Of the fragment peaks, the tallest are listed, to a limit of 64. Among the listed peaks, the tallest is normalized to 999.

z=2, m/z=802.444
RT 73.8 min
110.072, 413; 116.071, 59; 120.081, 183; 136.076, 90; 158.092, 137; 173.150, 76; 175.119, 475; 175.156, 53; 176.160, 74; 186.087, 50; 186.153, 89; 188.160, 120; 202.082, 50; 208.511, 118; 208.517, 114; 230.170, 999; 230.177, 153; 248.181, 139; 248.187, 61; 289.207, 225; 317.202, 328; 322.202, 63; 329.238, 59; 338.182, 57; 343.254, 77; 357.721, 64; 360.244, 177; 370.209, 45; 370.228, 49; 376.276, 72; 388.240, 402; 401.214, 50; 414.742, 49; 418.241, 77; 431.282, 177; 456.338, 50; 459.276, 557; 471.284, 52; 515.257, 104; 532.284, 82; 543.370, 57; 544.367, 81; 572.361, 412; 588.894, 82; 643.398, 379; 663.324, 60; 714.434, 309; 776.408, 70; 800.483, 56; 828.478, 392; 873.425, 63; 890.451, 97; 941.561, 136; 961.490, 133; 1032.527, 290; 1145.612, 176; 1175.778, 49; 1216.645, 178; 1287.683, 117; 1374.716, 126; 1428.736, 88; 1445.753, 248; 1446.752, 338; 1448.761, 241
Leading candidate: (tmt)-SAALAANLMNSGVR (confidence 99%)
Modified residues: a TMT 6/10/11-plex tag on the N-terminus
Formula: C64[13C]4H119N20[15N]O21S
Calculated monoisotopic mass: 1602.8715 Da
Backbone bonds with an ion: 11 of 13
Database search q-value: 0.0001
From protein: 15-hydroxyprostaglandin dehydrogenase [NAD(+)] (HPGD, P15428)
Residues: 164-177
Observed mass: 1602.873 Da
Stretches of unproven order: S11-V13
Fragment ions: 230.170 whole tag, 459.276 b3, 175.119 y1, 572.361 b4, 388.240 b2, 828.478 b7, 643.398 b5, 317.202 b1, 714.434 b6, 1032.527 y10, 289.207 a1, 1216.645 y12, 360.244 a2, 431.282 a3, 1145.612 y11, 158.092 y1-17, 941.561 b8, 961.490 y9, 1287.683 y13, 515.257 y5-17, 890.451 y8, 532.284 y5, 544.367 a4, 418.241 y4, 776.408 y7, 873.425 y8-17, 663.324 y6, 800.483 a7, 401.214 y4-17, 202.082 internal-NS, 186.087 internal-AN, 370.228 b2-18, 370.209 internal-LAAN

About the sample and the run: Organism of origin: Homo sapiens. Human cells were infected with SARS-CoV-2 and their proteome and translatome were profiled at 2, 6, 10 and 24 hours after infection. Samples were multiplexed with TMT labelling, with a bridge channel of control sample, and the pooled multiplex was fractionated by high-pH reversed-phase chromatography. The sample: run type: fraction series; material: cells; fraction: 8. Protein cleavage by trypsin. Data were collected with HCD fragmentation on Q Exactive HF.